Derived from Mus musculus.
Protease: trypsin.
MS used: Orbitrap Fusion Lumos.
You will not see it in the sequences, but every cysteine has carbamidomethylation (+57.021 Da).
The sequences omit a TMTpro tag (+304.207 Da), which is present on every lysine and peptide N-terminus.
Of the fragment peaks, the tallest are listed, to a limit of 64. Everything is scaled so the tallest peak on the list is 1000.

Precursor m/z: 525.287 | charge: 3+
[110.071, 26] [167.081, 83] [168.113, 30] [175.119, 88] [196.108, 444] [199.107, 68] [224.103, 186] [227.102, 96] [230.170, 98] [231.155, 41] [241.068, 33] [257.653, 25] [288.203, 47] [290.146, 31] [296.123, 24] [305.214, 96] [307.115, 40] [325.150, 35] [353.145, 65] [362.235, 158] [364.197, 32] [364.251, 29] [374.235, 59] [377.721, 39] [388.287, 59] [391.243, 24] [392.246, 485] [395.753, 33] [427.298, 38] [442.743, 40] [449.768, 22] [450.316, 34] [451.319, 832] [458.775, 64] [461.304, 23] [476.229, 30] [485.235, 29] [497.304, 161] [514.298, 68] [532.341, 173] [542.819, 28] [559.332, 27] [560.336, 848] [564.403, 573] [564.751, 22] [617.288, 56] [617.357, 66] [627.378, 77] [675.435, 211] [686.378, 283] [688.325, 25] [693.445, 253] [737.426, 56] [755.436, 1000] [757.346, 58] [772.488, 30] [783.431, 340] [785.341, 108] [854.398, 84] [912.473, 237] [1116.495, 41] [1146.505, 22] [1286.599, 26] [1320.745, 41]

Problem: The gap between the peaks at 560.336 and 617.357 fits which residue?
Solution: Spacing 57.021 -> glycine (G), residue mass 57.021.

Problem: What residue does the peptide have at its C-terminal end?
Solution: K, that is, lysine.

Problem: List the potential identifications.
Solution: SPAGS(ph)PELK 99%

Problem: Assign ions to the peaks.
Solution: 560.336 b_3, 451.319 y_1, 564.403 y_2, 392.246 b_1, 783.431 b_6-H3PO4, 686.378 b_5-H3PO4, 693.445 y_3, 912.473 b_7-H3PO4, 675.435 y_3-H2O, 532.341 a_3, 227.102 internal-PE, 305.214 whole tag, 199.107 internal-PE-CO, 617.357 b_4, 458.775 y_6-H3PO4++, 395.753 y_4++, 772.488 y_4-H2O, 364.251 a_1, 542.819 y_8-H3PO4++, 461.304 a_2

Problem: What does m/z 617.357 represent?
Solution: The ion b_4 gives the peak at m/z 617.357; it corresponds to the first 4 residues (SPAG), charge 1+.